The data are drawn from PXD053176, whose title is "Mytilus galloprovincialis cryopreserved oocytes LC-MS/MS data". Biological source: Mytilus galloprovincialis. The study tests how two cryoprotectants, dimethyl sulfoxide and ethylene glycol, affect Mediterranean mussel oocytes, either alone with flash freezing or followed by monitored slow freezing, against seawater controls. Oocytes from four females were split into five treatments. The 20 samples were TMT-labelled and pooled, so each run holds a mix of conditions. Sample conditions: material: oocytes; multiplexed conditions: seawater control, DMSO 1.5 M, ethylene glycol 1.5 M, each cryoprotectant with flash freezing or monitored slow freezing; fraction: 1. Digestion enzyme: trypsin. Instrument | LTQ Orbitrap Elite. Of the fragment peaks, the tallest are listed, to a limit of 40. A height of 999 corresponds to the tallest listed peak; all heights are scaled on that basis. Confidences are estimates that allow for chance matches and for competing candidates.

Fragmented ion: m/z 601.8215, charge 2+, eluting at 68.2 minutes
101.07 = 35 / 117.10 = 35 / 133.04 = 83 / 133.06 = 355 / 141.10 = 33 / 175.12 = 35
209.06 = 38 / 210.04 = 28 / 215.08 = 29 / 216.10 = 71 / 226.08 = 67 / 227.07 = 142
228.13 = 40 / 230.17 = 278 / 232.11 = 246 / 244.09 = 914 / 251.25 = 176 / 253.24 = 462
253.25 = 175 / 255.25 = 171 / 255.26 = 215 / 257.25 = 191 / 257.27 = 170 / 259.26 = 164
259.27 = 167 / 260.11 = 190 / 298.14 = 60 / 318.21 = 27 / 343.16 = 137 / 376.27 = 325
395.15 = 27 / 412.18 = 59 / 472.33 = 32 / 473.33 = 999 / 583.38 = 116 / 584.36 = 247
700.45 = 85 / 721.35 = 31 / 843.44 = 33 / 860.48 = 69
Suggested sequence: DQVC[+57.0215]VQPK[+229.1629] (prob. 0.99)
Chemical formula: C48[13C]4H88N13[15N]O16S
Intensity explained: 60%
Cleavages seen: 5 of 7
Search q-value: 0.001
From protein: DUF229 domain containing protein (MGAL_10B011742, A0A8B6GZP1)
Position in protein: 48-55
Taxon: Mytilus galloprovincialis
Neutral mass: 1201.628 Da
What each peak is: 376.27 (y1); 473.33 (y2); 700.45 (y4); 860.48 (y5); 244.09 (b2); 343.16 (b3); 583.38 (y3-H2O); 584.36 (y3-NH3); 226.08 (b2-H2O); 227.07 (b2-NH3); 216.10 (a2); 228.13 (internal QV); 232.11 (internal VC[+57.0215]-CO); 260.11 (internal VC[+57.0215]); 101.07 (imm Q); 133.04 (imm C(cam)); 230.17 (cleaved tag)